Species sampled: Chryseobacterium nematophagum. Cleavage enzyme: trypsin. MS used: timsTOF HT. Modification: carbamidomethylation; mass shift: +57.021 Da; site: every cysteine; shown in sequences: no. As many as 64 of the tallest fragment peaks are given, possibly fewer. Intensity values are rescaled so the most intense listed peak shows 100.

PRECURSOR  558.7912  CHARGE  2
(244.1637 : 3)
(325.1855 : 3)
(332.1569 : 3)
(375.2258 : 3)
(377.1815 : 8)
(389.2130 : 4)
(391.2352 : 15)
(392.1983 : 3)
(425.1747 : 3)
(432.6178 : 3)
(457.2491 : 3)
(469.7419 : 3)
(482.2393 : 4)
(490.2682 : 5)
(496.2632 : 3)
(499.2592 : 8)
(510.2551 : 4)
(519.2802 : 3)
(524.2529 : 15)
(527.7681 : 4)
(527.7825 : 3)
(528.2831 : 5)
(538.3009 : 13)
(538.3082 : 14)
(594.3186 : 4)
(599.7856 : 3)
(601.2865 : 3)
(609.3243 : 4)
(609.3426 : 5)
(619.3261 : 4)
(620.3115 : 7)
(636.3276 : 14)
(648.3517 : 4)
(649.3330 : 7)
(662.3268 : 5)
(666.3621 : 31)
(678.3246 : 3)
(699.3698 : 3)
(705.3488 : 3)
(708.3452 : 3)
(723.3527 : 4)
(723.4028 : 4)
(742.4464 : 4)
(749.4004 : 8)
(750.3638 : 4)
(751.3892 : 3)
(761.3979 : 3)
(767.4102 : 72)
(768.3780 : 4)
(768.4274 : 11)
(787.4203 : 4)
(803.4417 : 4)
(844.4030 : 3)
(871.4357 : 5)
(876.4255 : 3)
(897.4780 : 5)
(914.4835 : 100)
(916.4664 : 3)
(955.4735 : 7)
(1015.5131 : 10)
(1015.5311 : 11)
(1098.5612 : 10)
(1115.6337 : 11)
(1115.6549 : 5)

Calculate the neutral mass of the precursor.
That works out to 1115.568 Da: (m/z − 1.00728) × 2.

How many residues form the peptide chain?
Length: 9 residues.

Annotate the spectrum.
914.4835 -> y7 | 767.4102 -> y6 | 666.3621 -> y5 | 524.2529 -> internal-FTQF | 391.2352 -> y3 | 538.3082 -> y4 | 1015.5311 -> y8 | 749.4004 -> y6-H2O | 499.2592 -> y8-H2O++ | 377.1815 -> internal-FTQ | 649.3330 -> y5-NH3 | 490.2682 -> internal-TQFL | 332.1569 -> b3-H2O | 708.3452 -> b6-H2O | 392.1983 -> internal-FLM

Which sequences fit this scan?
{"TTFTQFLMK": "99%"}